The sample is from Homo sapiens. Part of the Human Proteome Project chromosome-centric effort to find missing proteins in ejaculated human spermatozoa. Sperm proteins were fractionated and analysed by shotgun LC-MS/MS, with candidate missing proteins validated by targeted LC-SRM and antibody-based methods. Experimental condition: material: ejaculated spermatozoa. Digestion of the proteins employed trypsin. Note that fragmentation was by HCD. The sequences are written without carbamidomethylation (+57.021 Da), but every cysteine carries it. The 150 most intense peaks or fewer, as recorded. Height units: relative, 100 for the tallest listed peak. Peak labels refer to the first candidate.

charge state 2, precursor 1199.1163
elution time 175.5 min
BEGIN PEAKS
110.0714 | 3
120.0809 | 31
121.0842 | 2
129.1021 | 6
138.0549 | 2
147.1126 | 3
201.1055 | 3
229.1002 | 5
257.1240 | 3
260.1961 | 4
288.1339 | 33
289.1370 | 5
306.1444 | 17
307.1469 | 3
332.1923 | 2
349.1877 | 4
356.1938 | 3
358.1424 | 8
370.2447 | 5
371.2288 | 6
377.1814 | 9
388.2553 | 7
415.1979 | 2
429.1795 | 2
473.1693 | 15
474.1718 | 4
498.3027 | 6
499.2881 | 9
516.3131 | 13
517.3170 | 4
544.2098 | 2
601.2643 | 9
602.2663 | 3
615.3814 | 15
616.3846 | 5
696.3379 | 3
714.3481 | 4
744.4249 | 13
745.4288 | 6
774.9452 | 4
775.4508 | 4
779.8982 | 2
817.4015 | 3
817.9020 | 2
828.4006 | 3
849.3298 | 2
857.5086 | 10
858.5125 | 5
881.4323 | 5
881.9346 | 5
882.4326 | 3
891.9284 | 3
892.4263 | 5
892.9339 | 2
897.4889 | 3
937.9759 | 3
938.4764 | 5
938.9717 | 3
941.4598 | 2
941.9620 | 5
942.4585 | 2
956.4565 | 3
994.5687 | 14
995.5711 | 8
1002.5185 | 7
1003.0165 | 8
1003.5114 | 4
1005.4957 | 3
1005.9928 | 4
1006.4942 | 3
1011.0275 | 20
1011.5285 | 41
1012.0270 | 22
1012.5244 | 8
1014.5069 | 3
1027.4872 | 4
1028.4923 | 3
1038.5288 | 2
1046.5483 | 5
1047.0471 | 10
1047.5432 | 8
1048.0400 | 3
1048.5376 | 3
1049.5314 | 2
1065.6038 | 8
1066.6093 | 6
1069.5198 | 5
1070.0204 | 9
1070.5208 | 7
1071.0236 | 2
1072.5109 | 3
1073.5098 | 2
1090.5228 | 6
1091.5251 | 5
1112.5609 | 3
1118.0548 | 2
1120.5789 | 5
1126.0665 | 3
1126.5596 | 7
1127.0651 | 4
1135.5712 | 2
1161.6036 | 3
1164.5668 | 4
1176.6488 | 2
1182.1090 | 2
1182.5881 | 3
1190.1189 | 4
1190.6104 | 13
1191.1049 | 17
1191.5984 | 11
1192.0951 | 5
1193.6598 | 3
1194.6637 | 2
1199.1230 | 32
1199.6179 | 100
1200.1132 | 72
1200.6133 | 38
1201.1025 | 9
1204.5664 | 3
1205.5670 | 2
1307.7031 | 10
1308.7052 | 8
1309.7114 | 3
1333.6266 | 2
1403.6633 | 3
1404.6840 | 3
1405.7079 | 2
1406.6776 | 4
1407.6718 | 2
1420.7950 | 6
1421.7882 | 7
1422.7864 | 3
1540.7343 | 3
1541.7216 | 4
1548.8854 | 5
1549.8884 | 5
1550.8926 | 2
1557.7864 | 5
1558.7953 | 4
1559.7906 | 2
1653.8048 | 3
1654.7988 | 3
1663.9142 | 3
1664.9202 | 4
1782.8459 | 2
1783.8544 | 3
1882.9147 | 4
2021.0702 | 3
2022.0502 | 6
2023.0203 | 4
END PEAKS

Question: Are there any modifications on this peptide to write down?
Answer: The answer is no.

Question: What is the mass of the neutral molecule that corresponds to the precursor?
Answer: That works out to 2396.218 Da: (m/z − 1.00728) × 2.

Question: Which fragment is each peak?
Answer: imm(H) = 110.0714, imm(F) = 120.0809, imm(F) 13C = 121.0842, y1-H2O = 129.1021, y1 = 147.1126, internal PM-CO = 201.1055, internal PM = 229.1002, internal QQ = 257.1240, y2 = 260.1961, b3-H2O = 288.1339, b3-H2O 13C = 289.1370, b3 = 306.1444, b3 13C = 307.1469, a4 = 349.1877, internal LNQ = 356.1938, internal PME = 358.1424, y3-H2O = 370.2447, y3-NH3 = 371.2288, b4 = 377.1814, y3 = 388.2553, internal APME = 429.1795, internal PMED = 473.1693, internal PMED 13C = 474.1718, y4-H2O = 498.3027, y4-NH3 = 499.2881, y4 = 516.3131, y4 13C = 517.3170, internal PMEDK = 601.2643, internal PMEDK 13C = 602.2663, y5 = 615.3814, y5 13C = 616.3846, internal PMEDKL = 714.3481, y6 = 744.4249, y6 13C = 745.4288, y13++ = 774.9452, y13++ 13C = 775.4508, y7 = 857.5086, y7 13C = 858.5125, b16++ = 891.9284, b16++ 13C = 892.4263, b16++ 13C2 = 892.9339, b17++ = 941.4598, b17++ 13C = 941.9620, b17++ 13C2 = 942.4585, y8 = 994.5687, y8 13C = 995.5711, y17-NH3++ = 1002.5185, y17-NH3++ 13C = 1003.0165, y17-NH3++ 13C2 = 1003.5114, b18++ = 1005.4957, b18++ 13C = 1005.9928, b18++ 13C2 = 1006.4942, y17++ = 1011.0275, y17++ 13C = 1011.5285, y17++ 13C2 = 1012.0270, y17++ 13C3 = 1012.5244, y18++ = 1046.5483, y18++ 13C = 1047.0471, y18++ 13C2 = 1047.5432, y18++ 13C3 = 1048.0400, y9 = 1065.6038, y9 13C = 1066.6093, b19++ = 1069.5198, b19++ 13C = 1070.0204, b19++ 13C2 = 1070.5208, b19++ 13C3 = 1071.0236, b10-H2O = 1072.5109, b10-H2O 13C = 1073.5098, b10 = 1090.5228, b10 13C = 1091.5251, b20++ = 1126.0665, b20++ 13C = 1126.5596, b20++ 13C2 = 1127.0651, parent-H2O++ = 1190.1189, parent-NH3++ = 1190.6104, parent-NH3++ 13C = 1191.1049, parent-NH3++ 13C2 = 1191.5984, parent-NH3++ 13C3 = 1192.0951, y10 = 1193.6598, y10 13C = 1194.6637, b11 = 1204.5664, b11 13C = 1205.5670, y11 = 1307.7031, y11 13C = 1308.7052, y11 13C2 = 1309.7114, b13 = 1403.6633, y12 = 1420.7950, y12 13C = 1421.7882, y12 13C2 = 1422.7864, b14 = 1540.7343, y13 = 1548.8854, y13 13C = 1549.8884, y13 13C2 = 1550.8926, b15 = 1653.8048, b15 13C = 1654.7988, y14 = 1663.9142, y14 13C = 1664.9202, b16 = 1782.8459, b16 13C = 1783.8544

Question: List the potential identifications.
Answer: ASFAPMEDKLNQAHLEVQQLK
Confidence: 99%

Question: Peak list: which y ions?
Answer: y1, y2, y3, y4, y5, y6, y7, y8, y9, y10, y11, y12, y13, y14, y17 and y18.

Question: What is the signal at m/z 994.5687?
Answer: m/z: 994.5687 | Ion: y8 | Description: the last 8 residues (HLEVQQLK), charge 1+

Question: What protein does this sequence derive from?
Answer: Outer dense fiber protein 2 (ODF2, Q5BJF6), residues 513 to 533.